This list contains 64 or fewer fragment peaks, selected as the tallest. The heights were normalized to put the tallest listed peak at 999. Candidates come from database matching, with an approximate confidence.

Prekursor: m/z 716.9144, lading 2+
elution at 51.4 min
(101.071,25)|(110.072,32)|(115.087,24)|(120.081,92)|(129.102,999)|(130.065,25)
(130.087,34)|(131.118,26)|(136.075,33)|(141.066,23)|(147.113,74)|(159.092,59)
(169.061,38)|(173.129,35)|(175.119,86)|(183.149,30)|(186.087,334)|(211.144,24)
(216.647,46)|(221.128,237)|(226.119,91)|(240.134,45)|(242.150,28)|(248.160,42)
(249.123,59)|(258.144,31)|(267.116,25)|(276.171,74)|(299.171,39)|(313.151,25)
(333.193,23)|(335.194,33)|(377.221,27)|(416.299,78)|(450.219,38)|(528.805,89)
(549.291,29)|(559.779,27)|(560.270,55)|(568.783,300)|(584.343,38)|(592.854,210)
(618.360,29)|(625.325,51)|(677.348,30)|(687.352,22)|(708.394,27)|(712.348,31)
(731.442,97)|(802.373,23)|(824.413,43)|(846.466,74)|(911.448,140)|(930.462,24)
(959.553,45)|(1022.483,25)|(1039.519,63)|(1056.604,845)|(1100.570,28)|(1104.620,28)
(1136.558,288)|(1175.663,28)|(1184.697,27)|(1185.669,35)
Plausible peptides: {"TFKPIDLSDLKR": "confident"}
Elemental formula: C65H109N17O19
Monoisotopic mass: 1431.8086 Da
Precursor mass error: +4.0 ppm
Matched intensity: 36%
Source protein: Mapk-regulated corepressor-interacting protein 1 (Mcrip1, Q3UGS4)
Protein positions: 77-88
Protein's organism: Mus musculus
Residues the ladder does not order: T1-F2, S8-D9, L10-K11
Matched peaks: 175.119 (y1); 416.299 (y3); 618.360 (y5); 731.442 (y6); 846.466 (y7); 959.553 (y8); 1056.604 (y9); 528.805 (y9^2); 1184.697 (y10); 592.854 (y10^2); 249.123 (b2); 377.221 (b3); 584.343 (y10-NH3^2); 221.128 (a2); 708.394 (parent-NH3^2); 120.081 (Imm-F)

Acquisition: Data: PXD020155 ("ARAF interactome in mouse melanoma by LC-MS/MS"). Sampled organism(s): Mus musculus. NP40 lysis; anti-ARAF immunoprecipitation with protein-A magnetic beads; on-bead trypsin/LysC digestion; C18 StageTip desalting; nanoLC on a 50 cm C18 column; Q Exactive HF-X, data-dependent top-20 HCD, label-free. The sample: strain: NRAS-mutated mouse melanoma cells; material: cultured melanoma cells; medium: HAM F-12 with 10% fetal bovine serum; extract: anti-ARAF immunoprecipitation, on-bead tryptic digest. The peptides result from digestion with trypsin. Spectra from Q Exactive HF-X, fragmentation method HCD.